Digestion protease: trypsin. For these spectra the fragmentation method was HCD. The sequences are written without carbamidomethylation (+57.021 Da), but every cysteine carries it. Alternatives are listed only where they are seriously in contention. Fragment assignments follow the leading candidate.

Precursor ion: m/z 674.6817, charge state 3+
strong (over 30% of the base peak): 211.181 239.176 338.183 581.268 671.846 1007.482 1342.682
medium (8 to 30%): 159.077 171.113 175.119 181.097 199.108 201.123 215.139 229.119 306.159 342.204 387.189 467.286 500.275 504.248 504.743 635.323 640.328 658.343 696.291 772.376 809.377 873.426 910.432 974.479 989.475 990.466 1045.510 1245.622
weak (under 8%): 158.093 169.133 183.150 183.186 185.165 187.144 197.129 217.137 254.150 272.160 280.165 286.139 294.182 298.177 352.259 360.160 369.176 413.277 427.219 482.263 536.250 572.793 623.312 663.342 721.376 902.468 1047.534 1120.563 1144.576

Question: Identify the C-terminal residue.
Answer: Arginine, symbol R.

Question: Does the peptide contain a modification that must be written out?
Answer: The answer is no.

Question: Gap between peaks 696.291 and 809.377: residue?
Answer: The match is leucine or isoleucine (L/I): gap 113.086, residue mass 113.084.

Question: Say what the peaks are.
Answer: 158.093 [y1-NH3], 159.077 [b2], 175.119 [y1], 254.150 [b3-H2O], 272.160 [b3], 286.139 [internal GLD], 338.183 [y2], 342.204 [internal LDI], 360.160 [internal DIM], 387.189 [internal TGLD], 427.219 [internal PTLD], 504.248 [y9²⁺], 581.268 [y5], 640.328 [b7-H2O], 658.343 [b7], 696.291 [y6], 809.377 [y7], 902.468 [b9], 910.432 [y8], 989.475 [y9-H2O], 990.466 [y9-NH3], 1007.482 [y9], 1120.563 [y10]

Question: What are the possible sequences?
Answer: SALTGLDIMIPTLDGADYR
Assignment confidence: 0.99